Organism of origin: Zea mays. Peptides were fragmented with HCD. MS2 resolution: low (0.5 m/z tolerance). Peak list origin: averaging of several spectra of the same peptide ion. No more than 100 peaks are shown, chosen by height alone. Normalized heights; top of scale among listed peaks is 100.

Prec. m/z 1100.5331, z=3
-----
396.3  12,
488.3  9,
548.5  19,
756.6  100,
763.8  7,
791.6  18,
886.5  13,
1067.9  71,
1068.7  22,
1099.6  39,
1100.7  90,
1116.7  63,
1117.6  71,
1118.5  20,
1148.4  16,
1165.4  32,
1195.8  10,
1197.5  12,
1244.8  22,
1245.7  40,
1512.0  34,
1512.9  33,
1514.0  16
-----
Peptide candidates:
  TEDVQM[Oxidation]NDSEPQ[Deamidated]PAASAPAVGAPALSTLHHLK, 0.30
  TEDVQM[Oxidation]N[Deamidated]DSEPQPAASAPAVGAPALSTLHHLK, 0.20
  TEDVQ[Deamidated]M[Oxidation]NDSEPQPAASAPAVGAPALSTLHHLK, 0.10
  anything else, 0.40
Too few site-determining ions to place the modification firmly.
Fragment annotation for the leading candidate: 1116.7 -> y10; 1244.8 -> y12; 1512.0 -> y15; 756.6 -> y15(2+); 1067.9 -> y22(2+); 1165.4 -> b10; 1148.4 -> b10-NH3; 1512.9 -> y15 isotope